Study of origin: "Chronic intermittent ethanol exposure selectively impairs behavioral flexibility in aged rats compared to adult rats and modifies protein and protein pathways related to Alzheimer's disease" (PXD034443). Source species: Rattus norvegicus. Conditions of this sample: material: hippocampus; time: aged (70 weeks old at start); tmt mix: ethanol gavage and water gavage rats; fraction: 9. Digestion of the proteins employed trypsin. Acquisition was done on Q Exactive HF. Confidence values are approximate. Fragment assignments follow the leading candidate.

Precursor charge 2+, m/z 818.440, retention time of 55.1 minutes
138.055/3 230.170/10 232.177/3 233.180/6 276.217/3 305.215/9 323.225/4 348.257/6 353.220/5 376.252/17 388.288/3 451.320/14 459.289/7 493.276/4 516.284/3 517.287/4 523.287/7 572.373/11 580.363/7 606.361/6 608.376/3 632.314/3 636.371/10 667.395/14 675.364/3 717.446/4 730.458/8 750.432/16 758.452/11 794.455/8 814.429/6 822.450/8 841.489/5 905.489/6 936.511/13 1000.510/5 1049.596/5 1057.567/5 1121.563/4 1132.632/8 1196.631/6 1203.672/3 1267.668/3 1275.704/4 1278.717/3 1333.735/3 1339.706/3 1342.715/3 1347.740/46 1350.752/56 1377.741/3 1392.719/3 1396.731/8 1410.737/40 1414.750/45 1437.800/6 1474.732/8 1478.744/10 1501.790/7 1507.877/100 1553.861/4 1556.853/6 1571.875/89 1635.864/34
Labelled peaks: 451.320 (y1) | 580.363 (y2) | 667.395 (y3) | 814.429 (y4) | 1000.510 (y5) | 376.252 (b1) | 523.287 (b2) | 636.371 (b3) | 822.450 (b4) | 750.432 (y4-CH4SO) | 936.511 (y5-CH4SO) | 1049.596 (y6-CH4SO) | 1196.631 (y7-CH4SO) | 459.289 (b2-CH4SO) | 572.373 (b3-CH4SO) | 758.452 (b4-CH4SO) | 905.489 (b5-CH4SO) | 1121.563 (b7-CH4SO) | 348.257 (a1) | 608.376 (a3) | 794.455 (a4) | 1635.864 (precursor) | 305.215 (tag ion)
Proposed peptide: (tmtpro)-AM(ox)LWM(ox)SEK(tmtpro)
Posterior probability: 90%
Runners-up: none close
Mods: a TMTpro tag on the N-terminus, oxidation on M2, oxidation on M5 and a TMTpro tag on K8
Elemental formula: C60[13C]14H120N12[15N]4O20S2
Backbone bonds with an ion: 7 of 7
Taxon: Rattus norvegicus
Precursor neutral mass: 1634.865 Da
Order not fixed by the main ion series: none